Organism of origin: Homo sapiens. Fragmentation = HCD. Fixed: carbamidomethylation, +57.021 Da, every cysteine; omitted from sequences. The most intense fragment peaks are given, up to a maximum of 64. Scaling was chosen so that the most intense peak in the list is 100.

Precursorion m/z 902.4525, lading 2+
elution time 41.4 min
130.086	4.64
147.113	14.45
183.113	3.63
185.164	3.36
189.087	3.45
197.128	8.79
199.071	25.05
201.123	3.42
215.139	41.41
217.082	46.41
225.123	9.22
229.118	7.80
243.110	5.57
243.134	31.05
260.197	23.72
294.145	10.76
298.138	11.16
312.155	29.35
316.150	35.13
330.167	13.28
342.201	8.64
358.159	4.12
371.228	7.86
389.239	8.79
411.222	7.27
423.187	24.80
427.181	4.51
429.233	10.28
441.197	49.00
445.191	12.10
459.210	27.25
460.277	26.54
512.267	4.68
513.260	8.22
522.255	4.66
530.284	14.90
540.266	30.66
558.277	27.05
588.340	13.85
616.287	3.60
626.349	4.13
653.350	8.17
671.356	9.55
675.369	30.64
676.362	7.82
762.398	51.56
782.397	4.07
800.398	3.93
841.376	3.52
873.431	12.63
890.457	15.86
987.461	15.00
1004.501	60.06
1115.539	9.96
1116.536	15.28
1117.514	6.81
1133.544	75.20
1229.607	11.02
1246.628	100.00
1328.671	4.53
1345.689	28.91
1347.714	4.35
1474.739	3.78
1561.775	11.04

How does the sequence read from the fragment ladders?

The precursor, m/z 902.4525 with charge state 2+, has neutral mass 1802.890 Da.

Series: y; read from: C-terminus; start: water plus a proton (19.018):
y1 147.113: +128.095 = K
y2 260.197: +113.084 = L/I
y3 389.239: +129.042 = E
y4 460.277: +71.038 = A
y5 588.340: +128.063 = Q
y6 675.369: +87.029 = S
y7 762.398: +87.029 = S
y8 890.457: +128.059 = Q
y9 1004.501: +114.044 = N
y10 1133.544: +129.043 = E
y11 1246.628: +113.084 = L/I
y12 1345.689: +99.061 = V
y13 1474.739: +129.050 = E
y14 1561.775: +87.036 = S
Gap between the last y ion and the whole peptide (MH+): 242.12 = possibly E + L/I, or K + N

b series | from N-terminus | start H+ (1.007):
b2 243.134: +242.127 = possibly E + L/I, or K + N
b3 330.167: +87.033 = S
b4 459.210: +129.043 = E
b5 558.277: +99.067 = V
b6 671.356: +113.079 = L/I
b7 800.398: +129.042 = E

From these steps alone: [gap 242.127]SEVLENQSSQAELK. L = Leu or Ile.

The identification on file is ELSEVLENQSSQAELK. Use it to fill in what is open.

242.127 Da is EL, whose residues add up to 242.127.
Total: 1802.890 Da calculated, 1802.890 Da from the precursor.

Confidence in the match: 0.99
Annotated peaks: y1 (147.113) | y2 (260.197) | y3 (389.239) | y4 (460.277) | y5 (588.340) | y6 (675.369) | y7 (762.398) | y8 (890.457) | y9 (1004.501) | y10 (1133.544) | y11 (1246.628) | y12 (1345.689) | y13 (1474.739) | y14 (1561.775) | b2 (243.134) | b3 (330.167) | b4 (459.210) | b5 (558.277) | b6 (671.356) | b7 (800.398) | y1-NH3 (130.086) | y3-H2O (371.228) | y8-NH3 (873.431) | y10-H2O (1115.539) | y11-NH3 (1229.607) | y12-NH3 (1328.671) | b2-H2O (225.123) | b3-H2O (312.155) | b4-H2O (441.197) | b5-H2O (540.266) | b6-H2O (653.350) | b7-H2O (782.397) | a2 (215.139) | a5 (530.284) | LS-H2O internal (183.113) | SE-CO internal (189.087) | SE-H2O internal (199.071) | LS internal (201.123) | SE internal (217.082) | EV internal (229.118) | NQ internal (243.110) | SEV-H2O internal (298.138) | SEV internal (316.150) | EVL internal (342.201) | LSEV internal (429.233)